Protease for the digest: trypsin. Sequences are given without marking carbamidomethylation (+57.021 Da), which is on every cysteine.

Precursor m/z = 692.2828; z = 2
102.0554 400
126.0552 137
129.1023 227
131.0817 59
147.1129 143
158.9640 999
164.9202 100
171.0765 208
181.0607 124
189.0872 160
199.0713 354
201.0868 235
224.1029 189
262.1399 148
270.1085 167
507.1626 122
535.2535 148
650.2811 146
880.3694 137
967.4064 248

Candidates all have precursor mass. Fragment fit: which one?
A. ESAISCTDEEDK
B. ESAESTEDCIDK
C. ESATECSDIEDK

ESAESTEDCIDK, choice B. Match counts for b and y ions: 2 for A, 6 for B and 2 for C.

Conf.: 99%
Peak assignments: y1 147.11; y2 262.14; y4 535.25; y5 650.28; y7 880.37; y8 967.41; y1-H2O 129.10; b2-H2O 199.07; b3-H2O 270.11; a1 102.06; a2 189.09; int. AE 201.09